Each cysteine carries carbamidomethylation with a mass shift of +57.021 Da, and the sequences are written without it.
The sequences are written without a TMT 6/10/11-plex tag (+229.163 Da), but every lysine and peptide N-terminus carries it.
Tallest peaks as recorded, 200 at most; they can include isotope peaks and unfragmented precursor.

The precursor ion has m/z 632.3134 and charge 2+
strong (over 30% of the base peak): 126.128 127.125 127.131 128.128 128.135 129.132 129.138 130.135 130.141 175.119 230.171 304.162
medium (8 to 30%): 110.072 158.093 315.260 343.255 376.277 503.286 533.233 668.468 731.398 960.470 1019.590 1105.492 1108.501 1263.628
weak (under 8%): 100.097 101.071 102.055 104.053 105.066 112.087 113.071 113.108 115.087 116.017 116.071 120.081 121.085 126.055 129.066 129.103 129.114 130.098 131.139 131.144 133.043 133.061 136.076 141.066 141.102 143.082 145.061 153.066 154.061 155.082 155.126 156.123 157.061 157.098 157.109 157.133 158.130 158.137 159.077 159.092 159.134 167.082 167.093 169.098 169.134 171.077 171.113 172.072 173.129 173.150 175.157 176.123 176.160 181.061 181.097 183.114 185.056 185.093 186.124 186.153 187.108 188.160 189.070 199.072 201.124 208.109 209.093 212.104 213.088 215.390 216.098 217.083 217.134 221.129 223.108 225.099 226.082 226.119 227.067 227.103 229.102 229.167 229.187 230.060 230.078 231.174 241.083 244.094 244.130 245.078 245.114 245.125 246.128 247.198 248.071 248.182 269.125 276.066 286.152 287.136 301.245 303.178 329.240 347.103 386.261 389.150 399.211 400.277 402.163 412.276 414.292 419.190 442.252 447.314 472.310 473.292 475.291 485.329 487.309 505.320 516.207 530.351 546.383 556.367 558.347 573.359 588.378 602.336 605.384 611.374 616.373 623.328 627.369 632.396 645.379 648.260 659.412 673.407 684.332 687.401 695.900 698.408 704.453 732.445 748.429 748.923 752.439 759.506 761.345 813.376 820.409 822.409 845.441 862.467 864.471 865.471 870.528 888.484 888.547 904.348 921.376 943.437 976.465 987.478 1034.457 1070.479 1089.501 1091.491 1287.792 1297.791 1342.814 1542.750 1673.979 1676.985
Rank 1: ICLDNDER
ID confidence: high
Alternatives: nothing close
Chemical formula: C48[13C]4H87N14[15N]O19S
Theoretical neutral mass: 1262.6128 Da
Matched intensity: 73%
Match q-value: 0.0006
Species: Homo sapiens
Residues the ladder does not order: none
Fragment ions: 175.119 y1; 304.162 y2; 419.190 y3; 533.233 y4; 648.260 y5; 761.345 y6; 921.376 y7; 343.255 b1; 503.286 b2; 616.373 b3; 731.398 b4; 845.441 b5; 960.470 b6; 157.109 y1-H2O; 158.093 y1-NH3; 286.152 y2-H2O; 287.136 y2-NH3; 402.163 y3-NH3; 516.207 y4-NH3; 904.348 y7-NH3; 943.437 b6-NH3; 315.260 a1; 475.291 a2; 588.378 a3; 1263.628 parent; 389.150 internal-CLD; 102.055 immonium E; 112.087 immonium R-NH3; 129.114 immonium R; 133.043 immonium C(cam); 230.171 intact tag; 126.128 reporter ion; 127.125 reporter ion; 127.131 reporter ion; 128.128 reporter ion; 128.135 reporter ion; 129.132 reporter ion; 129.138 reporter ion; 130.135 reporter ion; 130.141 reporter ion; 131.139 reporter ion; 131.144 reporter ion; 176.123 y1 isotope; 231.174 intact tag isotope

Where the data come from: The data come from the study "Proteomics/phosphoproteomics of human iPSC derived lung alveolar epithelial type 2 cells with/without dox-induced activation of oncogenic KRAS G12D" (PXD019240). Organism(s): Homo sapiens. Sample conditions: strain: iPSC line with NKX2-1 GFP and SFTPC tdTomato reporters; material: iPSC-derived alveolar epithelial type 2 cells; genotype: doxycycline-inducible KRAS G12D in AAVS1; extract: whole proteome; tmt mix: doxycycline vs vehicle. Proteins were cut into peptides with trypsin. The spectra were recorded on Q Exactive HF-X. Where isotope peaks gave a fragment's charge, it was converted to its singly charged m/z.